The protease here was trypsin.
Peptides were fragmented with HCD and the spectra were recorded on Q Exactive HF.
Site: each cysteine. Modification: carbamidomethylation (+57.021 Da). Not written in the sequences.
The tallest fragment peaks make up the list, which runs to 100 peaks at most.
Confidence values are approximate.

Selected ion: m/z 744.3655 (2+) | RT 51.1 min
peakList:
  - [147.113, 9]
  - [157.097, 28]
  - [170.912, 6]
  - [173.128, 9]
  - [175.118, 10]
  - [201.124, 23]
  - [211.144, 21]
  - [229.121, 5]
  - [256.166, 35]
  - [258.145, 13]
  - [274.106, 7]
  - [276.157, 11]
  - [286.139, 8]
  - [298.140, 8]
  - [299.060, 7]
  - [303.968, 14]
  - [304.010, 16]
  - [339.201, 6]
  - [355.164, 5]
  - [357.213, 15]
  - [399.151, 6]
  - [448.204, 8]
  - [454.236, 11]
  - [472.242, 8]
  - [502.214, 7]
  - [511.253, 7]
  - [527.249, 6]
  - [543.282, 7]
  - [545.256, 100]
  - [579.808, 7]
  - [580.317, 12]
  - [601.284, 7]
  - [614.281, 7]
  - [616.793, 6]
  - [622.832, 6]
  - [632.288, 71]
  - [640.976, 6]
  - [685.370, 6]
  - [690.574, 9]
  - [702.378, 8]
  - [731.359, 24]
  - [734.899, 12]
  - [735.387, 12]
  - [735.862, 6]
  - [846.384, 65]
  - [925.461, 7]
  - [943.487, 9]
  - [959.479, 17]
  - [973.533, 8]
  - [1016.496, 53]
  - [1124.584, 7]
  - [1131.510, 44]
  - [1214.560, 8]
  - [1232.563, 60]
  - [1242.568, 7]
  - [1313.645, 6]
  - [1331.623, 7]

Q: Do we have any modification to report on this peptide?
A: Yes, list deamidation on N5.

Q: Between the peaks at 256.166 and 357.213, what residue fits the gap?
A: Gap: 101.047 | Match: threonine (T) | Residue mass: 101.048

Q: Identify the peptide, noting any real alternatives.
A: {"GVVTN[+0.9840]GLDVSPGDEK": "99%"}

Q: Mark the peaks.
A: y1+ at 147.113 | y2+ at 276.157 | y4+ at 448.204 | y5+ at 545.256 | y6+ at 632.288 | y7+ at 731.359 | y8+ at 846.384 | y9+ at 959.479 | y10+ at 1016.496 | y11+ at 1131.510 | y12+ at 1232.563 | y12++ at 616.793 | y13+ at 1331.623 | b2+ at 157.097 | b3+ at 256.166 | b4+ at 357.213 | b5+ at 472.242 | b10+ at 943.487 | y2-H2O+ at 258.145 | y5-H2O+ at 527.249 | y6-H2O+ at 614.281 | y12-H2O+ at 1214.560 | b4-H2O+ at 339.201 | b5-H2O+ at 454.236 | b6-H2O+ at 511.253 | b10-H2O+ at 925.461 | precursor-NH3++ at 735.862 | VT-CO internal at 173.128 | VT internal at 201.124 | TN[+0.9840]G internal at 274.106 | N[+0.9840]GL internal at 286.139 | PGDE internal at 399.151

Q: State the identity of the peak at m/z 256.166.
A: m/z 256.166 is due to b3+, that is, the first 3 residues (GVV), charge 1+.

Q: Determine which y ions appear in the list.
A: y1, y2, y4, y5, y6, y7, y8, y9, y10, y11, y12 and y13.